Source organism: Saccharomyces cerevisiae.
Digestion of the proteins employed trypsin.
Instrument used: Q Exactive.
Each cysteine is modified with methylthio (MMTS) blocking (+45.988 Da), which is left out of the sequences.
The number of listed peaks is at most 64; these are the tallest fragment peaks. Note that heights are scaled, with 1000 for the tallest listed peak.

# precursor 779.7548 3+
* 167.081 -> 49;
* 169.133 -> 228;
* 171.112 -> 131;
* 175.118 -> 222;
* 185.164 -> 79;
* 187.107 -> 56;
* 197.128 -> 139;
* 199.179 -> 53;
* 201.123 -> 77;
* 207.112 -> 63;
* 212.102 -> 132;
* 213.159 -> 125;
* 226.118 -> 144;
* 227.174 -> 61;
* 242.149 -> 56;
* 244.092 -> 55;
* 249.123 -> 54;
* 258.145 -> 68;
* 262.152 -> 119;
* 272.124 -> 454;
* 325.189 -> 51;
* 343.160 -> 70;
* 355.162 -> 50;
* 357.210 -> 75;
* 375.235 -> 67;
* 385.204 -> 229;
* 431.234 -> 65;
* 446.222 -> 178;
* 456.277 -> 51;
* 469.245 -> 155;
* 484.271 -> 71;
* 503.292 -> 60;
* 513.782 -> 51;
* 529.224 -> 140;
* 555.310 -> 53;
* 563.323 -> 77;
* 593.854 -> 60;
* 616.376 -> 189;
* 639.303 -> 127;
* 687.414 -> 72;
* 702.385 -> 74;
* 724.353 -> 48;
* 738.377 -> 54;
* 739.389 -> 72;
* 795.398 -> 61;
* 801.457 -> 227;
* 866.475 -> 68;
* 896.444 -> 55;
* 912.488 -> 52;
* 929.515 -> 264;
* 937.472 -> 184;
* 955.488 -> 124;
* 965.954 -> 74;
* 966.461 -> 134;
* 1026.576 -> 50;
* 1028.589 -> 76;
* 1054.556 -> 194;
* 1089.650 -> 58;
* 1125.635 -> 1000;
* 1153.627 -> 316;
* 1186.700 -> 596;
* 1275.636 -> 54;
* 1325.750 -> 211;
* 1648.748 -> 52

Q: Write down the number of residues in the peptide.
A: Peptide length = 22 residues.

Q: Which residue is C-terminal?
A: Residue: arginine (R).

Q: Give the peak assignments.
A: 175.118 = y1 +R; 262.152 = y2 +S; 375.235 = y3 +L; 503.292 = y4 +Q; 616.376 = y5 +L; 687.414 = y6 +A; 801.457 = y7 +N; 929.515 = y8 +Q; 1028.589 = y9 +V; 1125.635 = y10 +P; 563.323 = y10 2+; 1325.750 = y12 +SL; 272.124 = b3 +GDV; 385.204 = b4 +I; 484.271 = b5 +V; 555.310 = b6 +A; 912.488 = y8-NH3; 357.210 = a4; 169.133 = int. PV-CO; 171.112 = int. VA; 185.164 = int. VI-CO; 187.107 = int. VS; 197.128 = int. PV; 201.123 = int. SL; 213.159 = int. VI; 242.149 = int. LQ; 244.092 = int. DQ; 325.189 = int. PVQ; 343.160 = int. DQV

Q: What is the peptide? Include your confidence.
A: GDVIVADDQVSLPVQNALQLSR
Certainty: confident, 99%

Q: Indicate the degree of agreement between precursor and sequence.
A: m/z calculated: 779.7518. Resulting error: +3.8 ppm.

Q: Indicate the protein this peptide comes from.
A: Serine palmitoyltransferase 1 (LCB1, P25045), residues 229 to 250.

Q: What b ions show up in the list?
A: b3, b4, b5 and b6.